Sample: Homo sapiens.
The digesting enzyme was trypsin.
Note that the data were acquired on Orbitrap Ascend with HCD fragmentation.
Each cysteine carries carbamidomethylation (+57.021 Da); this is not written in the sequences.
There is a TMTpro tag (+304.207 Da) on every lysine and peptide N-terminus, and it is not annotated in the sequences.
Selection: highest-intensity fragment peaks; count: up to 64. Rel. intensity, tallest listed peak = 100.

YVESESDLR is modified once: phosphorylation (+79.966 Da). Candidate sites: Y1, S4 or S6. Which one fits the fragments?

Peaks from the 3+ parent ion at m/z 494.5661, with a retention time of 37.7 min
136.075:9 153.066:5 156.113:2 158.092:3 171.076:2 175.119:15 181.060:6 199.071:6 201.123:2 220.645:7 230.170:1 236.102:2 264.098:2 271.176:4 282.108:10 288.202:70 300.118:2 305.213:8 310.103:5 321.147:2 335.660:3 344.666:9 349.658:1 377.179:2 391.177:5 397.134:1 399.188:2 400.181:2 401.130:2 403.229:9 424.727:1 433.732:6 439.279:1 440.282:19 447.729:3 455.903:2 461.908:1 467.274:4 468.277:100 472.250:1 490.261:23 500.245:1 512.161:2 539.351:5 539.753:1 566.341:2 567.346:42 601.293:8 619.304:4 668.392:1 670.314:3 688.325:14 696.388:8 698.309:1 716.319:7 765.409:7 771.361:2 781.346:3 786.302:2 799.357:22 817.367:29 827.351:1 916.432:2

YVES(ph)ESDLR, with S4 as the site. S4, not S6, is consistent with y4 at 490.261 and y5 at 619.304. Localization to S4 is in line with b1 at 468.277, b2 at 567.346 and b3 at 696.388; localization to Y1 is not.

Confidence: 0.99
Peak labels:
* 136.075 = Y immonium
* 158.092 = y1-NH3
* 175.119 = y1
* 271.176 = y2-NH3
* 288.202 = y2
* 305.213 = cleaved tag
* 344.666 = y6-H3PO4++
* 403.229 = y3
* 440.282 = a1
* 461.908 = precursor-H3PO4+++
* 468.277 = b1
* 472.250 = y4-H2O
* 490.261 = y4
* 539.351 = a2
* 567.346 = b2
* 601.293 = y5-H2O
* 619.304 = y5
* 668.392 = a3
* 688.325 = y6-H3PO4
* 696.388 = b3
* 765.409 = b4-H3PO4
* 786.302 = y6
* 817.367 = y7-H3PO4
* 916.432 = y8-H3PO4